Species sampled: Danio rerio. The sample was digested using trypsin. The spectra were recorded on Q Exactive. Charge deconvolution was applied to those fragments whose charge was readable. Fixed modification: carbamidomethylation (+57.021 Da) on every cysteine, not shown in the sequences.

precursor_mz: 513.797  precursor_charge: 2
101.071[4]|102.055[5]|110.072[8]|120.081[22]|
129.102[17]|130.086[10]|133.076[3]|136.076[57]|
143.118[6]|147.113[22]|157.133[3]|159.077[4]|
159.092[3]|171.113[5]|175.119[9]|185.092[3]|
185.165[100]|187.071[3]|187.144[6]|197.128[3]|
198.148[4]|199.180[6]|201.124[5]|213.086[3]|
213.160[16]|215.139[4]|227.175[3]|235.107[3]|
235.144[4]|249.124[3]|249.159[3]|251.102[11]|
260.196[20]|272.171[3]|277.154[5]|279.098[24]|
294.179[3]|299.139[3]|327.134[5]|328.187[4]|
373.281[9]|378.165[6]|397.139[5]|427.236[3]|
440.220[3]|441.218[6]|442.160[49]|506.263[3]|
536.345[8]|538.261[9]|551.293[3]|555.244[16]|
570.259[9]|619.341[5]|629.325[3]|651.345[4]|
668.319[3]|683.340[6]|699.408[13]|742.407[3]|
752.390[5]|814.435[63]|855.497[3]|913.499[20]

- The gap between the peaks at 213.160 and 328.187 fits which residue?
  Between the peaks lies a gap of 115.027, matching aspartate (D), for which the residue mass is 115.027.

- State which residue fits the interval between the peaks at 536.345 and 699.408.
  Here the gap is 163.063, a match for tyrosine (Y) with its residue mass of 163.063.

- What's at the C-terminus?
  Lysine (K).

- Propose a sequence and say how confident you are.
  LVDYYLLK
Estimated confidence: confident, 99%
Other possibilities: none

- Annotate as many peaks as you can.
  147.113	y1 +K
260.196	y2 +L
373.281	y3 +L
536.345	y4 +Y
699.408	y5 +Y
814.435	y6 +D
913.499	y7 +V
213.160	b2 +LV
328.187	b3 +D
129.102	y1-H2O
130.086	y1-NH3
185.165	a2
199.180	int. LL-CO
227.175	int. LL
249.159	int. YL-CO
251.102	int. DY-CO
277.154	int. YL
279.098	int. DY
299.139	int. YY-CO
327.134	int. YY
378.165	int. VDY
440.220	int. YYL
442.160	int. DYY
555.244	int. DYYL
136.076	immonium Y

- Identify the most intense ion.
  The ion observed at m/z 185.165 is a2. It represents the first 2 residues (LV), charge 1+, minus CO.

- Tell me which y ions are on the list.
  y1, y2, y3, y4, y5, y6 and y7.